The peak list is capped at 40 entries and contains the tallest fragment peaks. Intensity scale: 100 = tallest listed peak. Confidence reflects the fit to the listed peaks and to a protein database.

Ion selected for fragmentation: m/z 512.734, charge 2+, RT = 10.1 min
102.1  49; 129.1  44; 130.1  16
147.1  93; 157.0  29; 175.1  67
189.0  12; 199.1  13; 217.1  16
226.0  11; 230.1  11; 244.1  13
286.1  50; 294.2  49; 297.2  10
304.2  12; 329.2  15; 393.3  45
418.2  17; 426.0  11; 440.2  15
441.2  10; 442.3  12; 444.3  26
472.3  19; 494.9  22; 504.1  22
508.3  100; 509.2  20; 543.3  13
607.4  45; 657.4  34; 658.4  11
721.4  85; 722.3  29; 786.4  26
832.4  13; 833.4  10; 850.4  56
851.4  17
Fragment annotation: y1-H2O+ 129.1, a2+ or y1+ 147.1, b2+ 175.1, b3-H2O+ 286.1, y2+ 294.2, b3+ or y5++ 304.2, y3+ 393.3, b4+ 418.2, y7++ 426.0, precursor-H2O++ 504.1, y4+ 508.3, y4+ iso1 509.2, y5+ 607.4, y6+ 721.4, y6+ iso1 722.3, y7-H2O+ 832.4, y7+ 850.4, y7+ iso1 851.4
Peptide call: SSENVDVM(+15.99)K 0.99
Elemental formula: C40H69N11O18S
Calculated monoisotopic mass: 1023.4543 Da
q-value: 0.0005
Source protein: Histidine triad (HIT) protein (Ccel_2095, B8I407)
Residues: 54-62
Taxon: Ruminiclostridium cellulolyticum
Peptide ends: one end was not made by the enzyme

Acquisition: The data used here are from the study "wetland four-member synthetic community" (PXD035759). The sample: organism: Ruminiclostridium cellulolyticum + Desulfovibrio vulgaris + Methanospirillum hungatei + Methanosaeta concilii; strain: H10 + Hildenborough + JF-1 + GP6; material: cells (quad-culture cell pellet); medium: modified VM medium with 10 g/L cellulose. Proteins were proteolysed with trypsin. Fragmentation: HCD; instrument: LTQ Orbitrap Elite. The fragment scans are low resolution (about ±0.5 m/z).